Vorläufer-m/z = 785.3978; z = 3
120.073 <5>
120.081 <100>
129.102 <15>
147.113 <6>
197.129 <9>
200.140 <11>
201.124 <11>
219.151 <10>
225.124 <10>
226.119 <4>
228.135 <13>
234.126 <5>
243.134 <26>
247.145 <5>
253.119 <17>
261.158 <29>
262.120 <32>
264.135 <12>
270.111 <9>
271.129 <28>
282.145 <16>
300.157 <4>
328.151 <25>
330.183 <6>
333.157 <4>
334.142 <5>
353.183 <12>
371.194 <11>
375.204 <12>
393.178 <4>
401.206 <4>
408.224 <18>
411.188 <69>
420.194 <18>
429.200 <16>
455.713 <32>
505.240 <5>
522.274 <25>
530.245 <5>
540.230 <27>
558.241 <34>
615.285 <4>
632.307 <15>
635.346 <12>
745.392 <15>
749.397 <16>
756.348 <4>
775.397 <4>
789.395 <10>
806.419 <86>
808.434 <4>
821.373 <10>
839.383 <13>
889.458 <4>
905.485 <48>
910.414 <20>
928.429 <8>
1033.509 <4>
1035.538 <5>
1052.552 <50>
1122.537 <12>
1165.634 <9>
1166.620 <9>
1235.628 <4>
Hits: {"[Acetyl]-VEGTEPTTAFNLFVGNLNFNK": "probable"}
Mods: acetylation on the N-terminus
Molecular formula: C107H160N26O34
Calculated monoisotopic mass: 2353.1590 Da
Precursor error: +5.3 ppm
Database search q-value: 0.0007
Protein: Nucleolin (NCL, P19338)
Protein positions: 298-318
Measured neutral mass: 2353.172 Da
Order taken from the database: V1-E2, P6-T7, T8-A9, F10-N11
Fragment annotation:
imm(F)	120.081
y1-H2O+	129.102
y1+	147.113
internal-NL-CO	200.140
internal-FV-CO	219.151
internal-NL	228.135
internal-FN-CO	234.126
a2+	243.134
internal-FV	247.145
b2-H2O+	253.119
y2+	261.158
internal-FN	262.120
b2+	271.129
a3+	300.157
b3+	328.151
internal-AFN	333.157
internal-PTTA	371.194
y6++	375.204
a4+	401.206
y3+	408.224
b4-H2O+	411.188
b4+	429.200
y4-NH3+	505.240
y4+	522.274
a5+	530.245
b5-H2O+	540.230
b5+	558.241
internal-PTTAFN	632.307
y5+	635.346
y6+	749.397
b7+	756.348
y7-NH3+	789.395
y7+	806.419
b8-H2O+	839.383
y8+	905.485
b9-H2O+	910.414
b9+	928.429
y19-H2O++	1033.509
y9-NH3+	1035.538
y9+	1052.552
y10+	1165.634

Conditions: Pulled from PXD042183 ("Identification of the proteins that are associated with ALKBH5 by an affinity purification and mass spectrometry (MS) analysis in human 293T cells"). The specimen is from Homo sapiens. Experimental condition: strain: HEK293T; material: nuclear extract; genotype: overexpression of HA-tagged ALKBH5; treatment: anti-HA affinity purification (bait HA-ALKBH5); medium: DMEM with 10% fetal bovine serum; extract: anti-HA immunoprecipitate, in-gel. Enzyme: trypsin. Run on Q Exactive, fragmented with HCD.